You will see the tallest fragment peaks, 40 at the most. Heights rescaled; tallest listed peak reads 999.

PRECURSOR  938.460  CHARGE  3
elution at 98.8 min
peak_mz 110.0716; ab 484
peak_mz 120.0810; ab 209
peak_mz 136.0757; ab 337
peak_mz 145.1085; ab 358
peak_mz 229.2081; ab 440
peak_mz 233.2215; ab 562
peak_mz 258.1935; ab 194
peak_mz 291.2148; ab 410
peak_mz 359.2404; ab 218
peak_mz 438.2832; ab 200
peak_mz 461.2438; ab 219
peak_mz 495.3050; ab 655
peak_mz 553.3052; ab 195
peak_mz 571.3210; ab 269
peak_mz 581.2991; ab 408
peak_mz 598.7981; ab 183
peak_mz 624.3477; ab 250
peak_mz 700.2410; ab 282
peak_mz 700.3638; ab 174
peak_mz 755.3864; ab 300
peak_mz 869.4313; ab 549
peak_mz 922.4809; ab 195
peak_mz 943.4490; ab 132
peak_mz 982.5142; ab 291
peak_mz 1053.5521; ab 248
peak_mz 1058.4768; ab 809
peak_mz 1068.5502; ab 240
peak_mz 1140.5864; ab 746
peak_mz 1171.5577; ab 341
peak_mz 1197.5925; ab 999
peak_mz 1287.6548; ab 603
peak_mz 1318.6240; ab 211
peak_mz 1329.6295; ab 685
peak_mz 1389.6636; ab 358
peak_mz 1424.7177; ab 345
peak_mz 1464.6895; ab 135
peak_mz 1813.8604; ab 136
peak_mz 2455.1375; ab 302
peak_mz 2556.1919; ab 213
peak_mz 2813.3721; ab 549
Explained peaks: 291.2148 [y(1) +K(itraq4)] | 438.2832 [y(2) +F] | 495.3050 [y(3) +G] | 624.3477 [y(4) +E] | 755.3864 [y(5) +M] | 869.4313 [y(6) +N] | 982.5142 [y(7) +I] | 1053.5521 [y(8) +A] | 1140.5864 [y(9) +S] | 1287.6548 [y(10) +F] | 1424.7177 [y(11) +H] | 2455.1375 [y(21)] | 2556.1919 [y(22) +T] | 258.1935 [b(1) +(itraq4)-I] | 359.2404 [b(2) +T] | 571.3210 [b(4) +PD] | 700.3638 [b(5) +E] | 943.4490 [b(8) +GGE] | 1058.4768 [b(9) +D] | 1171.5577 [b(10) +L] | 1318.6240 [b(11) +F] | 1389.6636 [b(12) +A] | 553.3052 [b(4)-H2O] | 1813.8604 [b(16)-H2O] | 2813.3721 [precursor] | 110.0716 [imm(H)] | 120.0810 [imm(F)] | 145.1085 [intact tag]
Top hit: (itraq4)-ITPDEGGEDLFAHFSAINMEGFK(itraq4) (very strong)
PTMs: an iTRAQ 4-plex tag on the N-terminus and an iTRAQ 4-plex tag on K23
Formula: C121[13C]6H189N29[15N]2O39S
Calculated mass: 2812.3622 Da
Intensity explained: 68%
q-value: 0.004
Organism: Neisseria gonorrhoeae
Precursor neutral mass: 2812.358 Da
Termini: one end was not made by the enzyme
Stretches of unproven order: P3-D4, G6-E8

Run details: The biological material was derived from Neisseria gonorrhoeae. Enzyme: trypsin. Data acquired on Q Exactive.